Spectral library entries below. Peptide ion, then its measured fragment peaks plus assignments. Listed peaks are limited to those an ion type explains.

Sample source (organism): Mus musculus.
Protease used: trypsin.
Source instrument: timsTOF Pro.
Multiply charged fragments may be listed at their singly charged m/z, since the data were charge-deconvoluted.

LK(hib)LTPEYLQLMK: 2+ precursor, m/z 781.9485
300.230|4 (a2)
328.222|24 (b2)
391.240|2 (y3)
411.258|1 (int(K(hib)LT-H2O))
429.273|3 (int(K(hib)LT))
519.293|2 (y4)
522.799|2 (b8 2+)
524.347|2 (b4-H2O)
618.335|1 (y10 2+)
632.378|2 (y5)
716.387|2 (y11-H2O 2+)
725.402|9 (y11 2+)
772.946|4 (prec-H2O 2+)
795.451|1 (y6)
931.518|1 (b7)
1021.539|55 (y8)
1044.604|4 (b8)
1122.589|21 (y9)
1235.676|27 (y10)
1285.739|1 (b10)
1562.891|100 (prec)
Assignment confidence: highly likely

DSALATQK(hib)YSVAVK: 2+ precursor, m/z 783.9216
274.101|14 (b3)
416.281|28 (y4)
440.210|28 (b5-H2O)
458.224|25 (b5)
503.318|41 (y5)
590.836|15 (y10 2+)
666.378|48 (y6)
682.891|14 (y12 2+)
687.326|19 (b7)
880.512|71 (y7)
901.462|24 (b8)
1008.569|55 (y8)
1109.617|100 (y9)
1180.648|92 (y10)
Assignment confidence: highly likely

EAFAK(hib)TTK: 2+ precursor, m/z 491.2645
248.156|4 (y2)
330.146|13 (b3-H2O)
349.209|34 (y3)
391.227|7 (y6 2+)
401.181|4 (b4-H2O)
545.324|6 (y4-H2O)
563.340|63 (y4)
615.313|14 (b5-H2O)
616.371|13 (y5-H2O)
634.375|100 (y5)
716.347|5 (b6-H2O)
781.444|91 (y6)
852.469|6 (y7)
Assignment confidence: highly likely